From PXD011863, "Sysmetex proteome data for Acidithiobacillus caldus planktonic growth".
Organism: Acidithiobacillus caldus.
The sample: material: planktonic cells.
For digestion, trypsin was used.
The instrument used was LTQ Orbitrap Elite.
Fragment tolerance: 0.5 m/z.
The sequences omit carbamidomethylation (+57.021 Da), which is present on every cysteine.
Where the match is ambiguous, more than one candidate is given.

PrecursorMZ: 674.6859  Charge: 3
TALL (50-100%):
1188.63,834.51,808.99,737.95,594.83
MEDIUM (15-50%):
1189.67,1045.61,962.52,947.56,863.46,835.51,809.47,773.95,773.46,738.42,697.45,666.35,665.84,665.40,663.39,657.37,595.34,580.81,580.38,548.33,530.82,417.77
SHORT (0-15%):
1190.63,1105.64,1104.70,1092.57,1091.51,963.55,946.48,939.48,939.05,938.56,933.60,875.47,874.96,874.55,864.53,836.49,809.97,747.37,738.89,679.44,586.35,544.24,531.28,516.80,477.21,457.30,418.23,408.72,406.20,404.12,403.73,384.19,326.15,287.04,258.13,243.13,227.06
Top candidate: RVPAATTHPEVSIDAAMQK 0.99
Formula: C86H144N26O28S | Calculated mass: 2021.0364 Da | Error: -0.3 ppm | Intensity explained: 53% | Cleavages seen: 12 of 18 | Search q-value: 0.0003 | Measured neutral mass: 2021.036 Da | Order taken from the database: V2-T7, S12-I13
Peak annotations:
- 406.20: y3
- 477.21: y4
- 548.33: y5
- 663.39: y6
- 863.46: y8
- 962.52: y9
- 1091.51: y10
- 1188.63: y11
- 594.83: y11²⁺
- 933.60: y18²⁺
- 697.45: b7
- 834.51: b8
- 417.77: b8²⁺
- 530.82: b10²⁺
- 580.38: b11²⁺
- 737.95: b14²⁺
- 773.46: b15²⁺
- 808.99: b16²⁺
- 874.55: b17²⁺
- 938.56: b18²⁺
- 258.13: y2-NH3
- 679.44: b7-H2O
- 457.30: b9-H2O²⁺
- 864.53: y8 M+1
- 963.55: y9 M+1
- 1189.67: y11 M+1